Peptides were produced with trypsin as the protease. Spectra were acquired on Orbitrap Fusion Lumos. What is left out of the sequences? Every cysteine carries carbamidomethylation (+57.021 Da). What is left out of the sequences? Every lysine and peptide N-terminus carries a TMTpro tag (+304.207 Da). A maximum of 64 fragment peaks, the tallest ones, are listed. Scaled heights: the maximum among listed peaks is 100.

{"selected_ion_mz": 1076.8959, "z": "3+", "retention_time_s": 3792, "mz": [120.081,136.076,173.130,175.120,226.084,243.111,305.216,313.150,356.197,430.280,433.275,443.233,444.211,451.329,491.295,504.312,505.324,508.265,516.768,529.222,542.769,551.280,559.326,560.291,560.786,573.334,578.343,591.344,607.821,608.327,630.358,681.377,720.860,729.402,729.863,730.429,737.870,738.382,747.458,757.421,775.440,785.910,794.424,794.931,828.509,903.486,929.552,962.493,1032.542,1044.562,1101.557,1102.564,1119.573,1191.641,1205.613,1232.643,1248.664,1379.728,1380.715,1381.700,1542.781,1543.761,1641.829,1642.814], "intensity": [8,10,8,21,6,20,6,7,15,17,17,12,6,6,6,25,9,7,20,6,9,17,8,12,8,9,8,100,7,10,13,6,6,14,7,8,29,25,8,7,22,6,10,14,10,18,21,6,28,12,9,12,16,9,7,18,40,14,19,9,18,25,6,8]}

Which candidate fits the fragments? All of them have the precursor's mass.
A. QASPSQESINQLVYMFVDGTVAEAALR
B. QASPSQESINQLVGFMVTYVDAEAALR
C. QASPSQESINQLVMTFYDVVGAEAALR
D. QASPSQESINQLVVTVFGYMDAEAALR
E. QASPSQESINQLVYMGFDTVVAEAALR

Chosen: E (QASPSQESINQLVYMGFDTVVAEAALR).

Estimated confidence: very high
Ion assignments:
- Imm-F, 120.081
- Imm-Y, 136.076
- y1, 175.120
- int(NQ), 243.111
- intact tag, 305.216
- int(PSQ), 313.150
- int(INQ), 356.197
- y4, 430.280
- b1, 433.275
- int(ESIN), 444.211
- b2, 504.312
- y5, 559.326
- b3-H2O, 573.334
- b3, 591.344
- y6, 630.358
- b5-H2O, 757.421
- b5, 775.440
- y8, 828.509
- b6, 903.486
- y9, 929.552
- b7, 1032.542
- y10, 1044.562
- b8-H2O, 1101.557
- b8-H2O isotope, 1102.564
- b8, 1119.573
- y11, 1191.641
- b9, 1232.643
- y12, 1248.664
- y14, 1542.781
- y15, 1641.829